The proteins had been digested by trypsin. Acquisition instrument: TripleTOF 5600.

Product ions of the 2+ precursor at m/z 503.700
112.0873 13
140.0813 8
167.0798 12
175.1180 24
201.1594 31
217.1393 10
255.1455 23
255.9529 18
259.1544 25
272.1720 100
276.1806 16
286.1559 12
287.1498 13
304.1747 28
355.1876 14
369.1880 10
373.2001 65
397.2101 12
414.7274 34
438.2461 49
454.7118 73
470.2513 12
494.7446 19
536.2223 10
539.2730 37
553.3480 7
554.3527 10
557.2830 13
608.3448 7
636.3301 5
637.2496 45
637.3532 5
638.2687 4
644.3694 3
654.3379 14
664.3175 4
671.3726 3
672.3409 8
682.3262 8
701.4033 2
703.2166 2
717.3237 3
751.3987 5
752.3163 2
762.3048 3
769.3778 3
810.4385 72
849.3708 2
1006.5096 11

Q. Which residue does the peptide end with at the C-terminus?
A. Arginine (R)

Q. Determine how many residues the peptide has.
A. 7 residues long.

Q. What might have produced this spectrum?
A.
* RFS[Phospho]PS[Phospho]PR | 0.99

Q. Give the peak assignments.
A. 112.0873 (R-17 immonium) | 175.1180 (y1) | 255.1455 (y2-17) | 272.1720 (y2) | 276.1806 (a2) | 287.1498 (b2-17) | 304.1747 (b2) | 373.2001 (b3-98) | 438.2461 (y4-98) | 454.7118 (parent-98^2) | 470.2513 (b4-98) | 536.2223 (y4) | 637.2496 (b5-98) | 703.2166 (y5) | 752.3163 (y6-98)